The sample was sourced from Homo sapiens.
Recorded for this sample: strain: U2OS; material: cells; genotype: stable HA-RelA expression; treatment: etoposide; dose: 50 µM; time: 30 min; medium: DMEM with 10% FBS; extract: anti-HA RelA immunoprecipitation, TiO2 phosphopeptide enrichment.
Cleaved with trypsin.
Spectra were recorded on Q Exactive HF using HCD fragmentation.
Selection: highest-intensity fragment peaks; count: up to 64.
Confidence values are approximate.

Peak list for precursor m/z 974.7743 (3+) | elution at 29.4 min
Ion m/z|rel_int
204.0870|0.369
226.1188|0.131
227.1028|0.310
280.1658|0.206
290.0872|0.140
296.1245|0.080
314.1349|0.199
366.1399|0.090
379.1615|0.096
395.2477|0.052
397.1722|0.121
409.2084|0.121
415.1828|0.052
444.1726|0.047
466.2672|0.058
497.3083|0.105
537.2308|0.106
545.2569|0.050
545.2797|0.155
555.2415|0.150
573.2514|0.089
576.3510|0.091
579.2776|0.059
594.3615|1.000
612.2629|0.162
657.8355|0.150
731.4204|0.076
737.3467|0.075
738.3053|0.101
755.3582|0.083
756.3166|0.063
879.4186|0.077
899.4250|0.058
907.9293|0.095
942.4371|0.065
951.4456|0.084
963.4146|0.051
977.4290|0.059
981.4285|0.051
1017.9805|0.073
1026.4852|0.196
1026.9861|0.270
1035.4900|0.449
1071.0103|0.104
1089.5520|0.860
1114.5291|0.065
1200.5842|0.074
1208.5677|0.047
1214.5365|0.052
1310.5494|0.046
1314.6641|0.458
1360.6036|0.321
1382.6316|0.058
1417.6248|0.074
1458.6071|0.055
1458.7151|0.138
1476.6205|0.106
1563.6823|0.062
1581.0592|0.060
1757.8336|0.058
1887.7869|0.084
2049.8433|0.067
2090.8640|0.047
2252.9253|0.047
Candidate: S[+79.9663]LPESTSAPASGPSDGSPQPC[+57.0215]THPPGPVK, 95%
Modified residues: phosphorylation on S1 and carbamidomethylation on C21 | Elemental formula: C120H189N34O47PS | Explained intensity: 65% | Backbone bonds with an ion: 13 of 28 | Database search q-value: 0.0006 | Precursor neutral mass: 2921.301 Da | Stretches of unproven order: S1-E4, S5-T6, P9-A10, P13-D15, G16-S17, P18-Q19, P20-T22, P25-K29
Annotated peaks: 226.1188 -> int. PQ; 227.1028 -> int. PE; 280.1658 -> b(3)-98; 296.1245 -> int. PES-18; 314.1349 -> int. PES; 409.2084 -> b(4)-98; 415.1828 -> int. PEST; 444.1726 -> int. PSDGS; 497.3083 -> y(5); 545.2797 -> y(10)(2+); 573.2514 -> int. PESTSA; 594.3615 -> y(6); 657.8355 -> y(12)(2+); 731.4204 -> y(7); 755.3582 -> b(8)-98; 879.4186 -> y(17)(2+); 907.9293 -> y(18)(2+); 942.4371 -> y(19)-18(2+); 951.4456 -> y(19)(2+); 1026.4852 -> y(21)-18(2+); 1026.9861 -> y(21)-17(2+); 1035.4900 -> y(21)(2+); 1071.0103 -> y(22)(2+); 1089.5520 -> y(10); 1114.5291 -> y(23)(2+); 1200.5842 -> y(11)-17; 1208.5677 -> y(25)(2+); 1314.6641 -> y(12); 1458.7151 -> y(14); 1757.8336 -> y(17)